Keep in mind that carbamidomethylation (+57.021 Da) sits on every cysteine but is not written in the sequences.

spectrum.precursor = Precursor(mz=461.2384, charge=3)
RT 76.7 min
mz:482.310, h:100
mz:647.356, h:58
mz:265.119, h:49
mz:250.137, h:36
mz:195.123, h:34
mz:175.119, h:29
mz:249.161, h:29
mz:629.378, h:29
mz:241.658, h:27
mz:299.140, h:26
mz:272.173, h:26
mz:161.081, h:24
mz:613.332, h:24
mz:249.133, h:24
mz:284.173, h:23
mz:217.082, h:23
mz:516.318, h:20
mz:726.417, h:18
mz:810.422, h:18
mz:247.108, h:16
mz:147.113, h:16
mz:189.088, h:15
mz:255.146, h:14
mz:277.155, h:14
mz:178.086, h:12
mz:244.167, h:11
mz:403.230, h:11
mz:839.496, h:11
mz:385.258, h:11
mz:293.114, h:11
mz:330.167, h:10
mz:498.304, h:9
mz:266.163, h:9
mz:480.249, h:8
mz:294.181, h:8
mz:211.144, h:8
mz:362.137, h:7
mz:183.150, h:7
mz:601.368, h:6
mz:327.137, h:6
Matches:
- YYSELIDTLHK (confidence 0.99)
Mods: none | Share of listed intensity explained: 17% | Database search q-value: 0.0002 | From protein: beta-glucosidase (A0A8R1WFE2) | Organism: Bombyx mori | Neutral mass: 1380.693 Da | Residues the ladder does not order: S3-E4, T8-L9
Fragment assignments:
mz:482.310, h:100, ann:n/a
mz:647.356, h:58, ann:n/a
mz:265.119, h:49, ann:n/a
mz:250.137, h:36, ann:n/a
mz:195.123, h:34, ann:n/a
mz:175.119, h:29, ann:n/a
mz:249.161, h:29, ann:n/a
mz:629.378, h:29, ann:n/a
mz:241.658, h:27, ann:n/a
mz:299.140, h:26, ann:a2
mz:272.173, h:26, ann:n/a
mz:161.081, h:24, ann:n/a
mz:613.332, h:24, ann:y5
mz:249.133, h:24, ann:n/a
mz:284.173, h:23, ann:y2
mz:217.082, h:23, ann:n/a
mz:516.318, h:20, ann:n/a
mz:726.417, h:18, ann:y6
mz:810.422, h:18, ann:n/a
mz:247.108, h:16, ann:n/a
mz:147.113, h:16, ann:y1
mz:189.088, h:15, ann:n/a
mz:255.146, h:14, ann:n/a
mz:277.155, h:14, ann:n/a
mz:178.086, h:12, ann:n/a
mz:244.167, h:11, ann:n/a
mz:403.230, h:11, ann:n/a
mz:839.496, h:11, ann:y7
mz:385.258, h:11, ann:n/a
mz:293.114, h:11, ann:n/a
mz:330.167, h:10, ann:n/a
mz:498.304, h:9, ann:y4
mz:266.163, h:9, ann:y2-H2O
mz:480.249, h:8, ann:n/a
mz:294.181, h:8, ann:n/a
mz:211.144, h:8, ann:n/a
mz:362.137, h:7, ann:n/a
mz:183.150, h:7, ann:n/a
mz:601.368, h:6, ann:n/a
mz:327.137, h:6, ann:b2

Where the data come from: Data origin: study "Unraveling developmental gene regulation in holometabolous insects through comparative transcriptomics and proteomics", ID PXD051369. The origin of the sample is Bombyx mori. Sample details: material: whole animal; time: pupa, day 3 post-pupation; stage: pupa. Peptides were generated by digestion with trypsin. Note that the data were acquired on Orbitrap Exploris 480 with HCD fragmentation.